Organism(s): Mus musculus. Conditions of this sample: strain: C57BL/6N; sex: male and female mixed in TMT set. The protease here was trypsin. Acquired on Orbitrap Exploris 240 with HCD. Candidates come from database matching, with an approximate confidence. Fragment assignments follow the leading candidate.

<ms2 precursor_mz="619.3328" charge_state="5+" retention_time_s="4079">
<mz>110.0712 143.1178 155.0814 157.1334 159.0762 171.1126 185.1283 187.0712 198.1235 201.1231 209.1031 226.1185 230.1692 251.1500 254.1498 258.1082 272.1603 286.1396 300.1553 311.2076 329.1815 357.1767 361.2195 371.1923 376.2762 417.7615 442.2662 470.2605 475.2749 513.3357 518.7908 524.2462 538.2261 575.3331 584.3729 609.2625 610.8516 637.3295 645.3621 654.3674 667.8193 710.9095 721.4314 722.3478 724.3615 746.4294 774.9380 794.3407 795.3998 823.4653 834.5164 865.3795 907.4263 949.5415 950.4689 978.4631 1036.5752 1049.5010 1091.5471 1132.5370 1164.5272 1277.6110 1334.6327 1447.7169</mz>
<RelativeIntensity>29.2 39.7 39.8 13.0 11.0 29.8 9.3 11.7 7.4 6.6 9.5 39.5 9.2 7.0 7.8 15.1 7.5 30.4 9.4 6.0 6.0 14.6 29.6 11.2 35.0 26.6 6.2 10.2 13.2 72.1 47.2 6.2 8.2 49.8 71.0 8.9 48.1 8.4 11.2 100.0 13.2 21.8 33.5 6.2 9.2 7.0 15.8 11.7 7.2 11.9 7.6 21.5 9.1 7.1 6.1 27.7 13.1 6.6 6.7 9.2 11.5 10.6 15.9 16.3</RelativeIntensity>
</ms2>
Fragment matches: 376.2762 = y1 +K[TMT6plex] | 513.3357 = y2 +H | 584.3729 = y3 +A | 721.4314 = y4 +H | 361.2195 = y4^2+ | 834.5164 = y5 +L | 417.7615 = y5^2+ | 949.5415 = y6 +D | 475.2749 = y6^2+ | 1036.5752 = y7 +S | 518.7908 = y7^2+ | 575.3331 = y8^2+ +L | 610.8516 = y9^2+ +A | 654.3674 = y10^2+ +S | 710.9095 = y11^2+ +L | 746.4294 = y12^2+ +A | 774.9380 = y13^2+ +G | 823.4653 = y14^2+ +P | 171.1126 = b2 +VA | 286.1396 = b3 +D | 357.1767 = b4 +A | 470.2605 = b5 +L | 1334.6327 = b14 | 667.8193 = b14^2+ | 1447.7169 = b15 +L | 724.3615 = b15^2+ | 645.3621 = y10-H2O^2+ | 637.3295 = b7-H2O | 143.1178 = a2 | 329.1815 = a4 | 442.2662 = a5 | 155.0814 = internal PG | 157.1334 = internal AL-CO | 159.0762 = internal SA | 185.1283 = internal AL | 187.0712 = internal AD | 201.1231 = internal LS | 209.1031 = internal HA | 226.1185 = internal PGA | 251.1500 = internal HL | 254.1498 = internal ALS-H2O | 258.1082 = internal ADA | 272.1603 = internal ALS | 300.1553 = internal DAL | 371.1923 = internal ADAL | 110.0712 = imm. H | 230.1692 = cleaved tag
Likeliest peptide: VADALANAAGHLDDLPGALSALSDLHAHK[TMT6plex] (99%)
Modifications: a TMT 6/10/11-plex tag on K29
Theoretical neutral mass: 3091.6254 Da
Precursor error: +0.7 ppm
Intensity explained: 86%
Backbone bonds with an ion: 19 of 28
Order not shown by the fragments: V1-A2, A6-D14